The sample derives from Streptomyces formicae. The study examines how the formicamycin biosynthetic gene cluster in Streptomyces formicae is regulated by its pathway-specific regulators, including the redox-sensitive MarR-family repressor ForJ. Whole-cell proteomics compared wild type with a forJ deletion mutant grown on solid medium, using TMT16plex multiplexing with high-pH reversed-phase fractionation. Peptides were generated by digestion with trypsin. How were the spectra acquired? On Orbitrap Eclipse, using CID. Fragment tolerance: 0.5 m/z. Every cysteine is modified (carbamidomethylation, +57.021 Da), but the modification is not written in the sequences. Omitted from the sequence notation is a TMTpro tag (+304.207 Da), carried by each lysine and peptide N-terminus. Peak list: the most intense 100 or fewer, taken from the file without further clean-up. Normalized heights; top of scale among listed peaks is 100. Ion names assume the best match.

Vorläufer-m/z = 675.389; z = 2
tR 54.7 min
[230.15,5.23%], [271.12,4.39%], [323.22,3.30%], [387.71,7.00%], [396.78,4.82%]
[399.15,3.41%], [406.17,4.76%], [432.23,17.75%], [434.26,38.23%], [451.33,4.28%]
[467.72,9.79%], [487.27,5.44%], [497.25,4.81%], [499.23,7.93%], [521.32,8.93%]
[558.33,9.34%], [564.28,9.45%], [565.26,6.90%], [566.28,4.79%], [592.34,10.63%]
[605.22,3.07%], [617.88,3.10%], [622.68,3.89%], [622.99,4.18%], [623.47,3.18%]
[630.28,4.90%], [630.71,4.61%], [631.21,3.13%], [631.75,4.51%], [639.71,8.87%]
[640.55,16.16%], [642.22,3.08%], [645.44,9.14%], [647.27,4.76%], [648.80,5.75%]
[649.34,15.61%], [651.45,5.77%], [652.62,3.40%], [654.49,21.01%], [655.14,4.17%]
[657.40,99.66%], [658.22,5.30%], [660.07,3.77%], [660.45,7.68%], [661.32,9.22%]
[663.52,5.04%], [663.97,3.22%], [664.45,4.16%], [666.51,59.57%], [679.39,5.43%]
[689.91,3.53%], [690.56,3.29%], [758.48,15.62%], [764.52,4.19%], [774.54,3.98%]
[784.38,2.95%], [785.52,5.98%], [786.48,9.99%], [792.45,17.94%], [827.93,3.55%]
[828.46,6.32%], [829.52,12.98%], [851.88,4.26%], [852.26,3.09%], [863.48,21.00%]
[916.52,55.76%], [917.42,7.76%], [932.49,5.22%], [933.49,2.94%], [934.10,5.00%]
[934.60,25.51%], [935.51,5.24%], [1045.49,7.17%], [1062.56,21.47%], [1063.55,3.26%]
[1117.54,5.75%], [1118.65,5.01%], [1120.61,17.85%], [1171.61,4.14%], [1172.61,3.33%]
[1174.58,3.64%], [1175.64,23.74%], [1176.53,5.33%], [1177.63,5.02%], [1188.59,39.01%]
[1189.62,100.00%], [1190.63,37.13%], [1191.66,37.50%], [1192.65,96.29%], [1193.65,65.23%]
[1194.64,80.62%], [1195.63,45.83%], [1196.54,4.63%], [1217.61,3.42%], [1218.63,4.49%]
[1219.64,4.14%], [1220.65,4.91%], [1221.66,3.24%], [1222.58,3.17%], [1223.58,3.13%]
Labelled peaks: b1 at 434.26; y4 at 487.27; b2 at 521.32; y5 at 558.33; a3 at 564.28; b3 at 592.34; a4 at 651.45; y6-NH3 at 654.49; b4-H2O at 661.32; precursor-H2O^2 at 666.51; b4 at 679.39; y7 at 758.48; b5 at 792.45; y8 at 829.52; b6 at 863.48; y9 at 916.52; y9 13C at 917.42; b7 at 934.60; b7 13C at 935.51; b8-NH3 at 1045.49; b8 at 1062.56; b8 13C at 1063.55; b9 at 1175.64; b9 13C at 1176.53
Proposed sequence: ESASIAAQIR [high]
PTMs: only the fixed ones | Formula: C51[13C]7H101N15[15N]2O19 | Explained intensity: 30% | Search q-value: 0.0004 | Order not fixed by the main ion series: none